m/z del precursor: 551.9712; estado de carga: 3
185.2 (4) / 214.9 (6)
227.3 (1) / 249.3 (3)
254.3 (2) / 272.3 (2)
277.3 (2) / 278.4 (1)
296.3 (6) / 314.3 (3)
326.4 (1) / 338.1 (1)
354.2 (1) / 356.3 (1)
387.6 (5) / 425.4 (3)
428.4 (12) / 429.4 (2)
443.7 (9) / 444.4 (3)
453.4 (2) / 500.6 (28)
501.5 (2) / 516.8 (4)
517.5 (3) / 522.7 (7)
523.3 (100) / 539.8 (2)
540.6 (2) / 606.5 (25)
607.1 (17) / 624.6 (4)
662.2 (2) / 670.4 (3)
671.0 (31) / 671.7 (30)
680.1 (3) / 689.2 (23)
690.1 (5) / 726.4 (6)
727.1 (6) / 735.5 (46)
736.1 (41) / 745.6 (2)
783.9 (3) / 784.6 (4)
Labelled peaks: {"b2": 185.2, "b3": 314.3, "y3": 428.4, "y3 iso1": 429.4, "y7++": 443.7, "y8++": 500.6, "y13+++": 523.3, "y10++": 606.5, "y11++": 671.0, "y12++": 735.5, "y13++": 783.9}
Proposed peptide: SPEELVIIVMDRPR, firm
Formula: C72H124N20O22S; Precursor error: -0.1 ppm; Bonds covered: 7 of 13; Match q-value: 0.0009; Observed mass: 1652.892 Da; Order taken from the database: L5-V6, I8-D11, R12-R14

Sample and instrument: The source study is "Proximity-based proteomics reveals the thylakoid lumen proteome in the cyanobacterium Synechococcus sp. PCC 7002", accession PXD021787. The study covers Synechococcus sp. and Picosynechococcus sp. PCC 7002. Sample details: strain: PCC 7002; material: cells; medium: A+ medium, 37 °C, continuous light; treatment: biotin-phenol 2.5 mM 30 min then H2O2 10 mM 1 min (APEX2 labelling); extract: streptavidin enrichment of biotinylated proteins, on-bead trypsin digest. Peptides were produced with trypsin as the protease. Instrument used: Q Exactive HF-X. Low-resolution MS/MS; allow 0.5 m/z on fragment masses.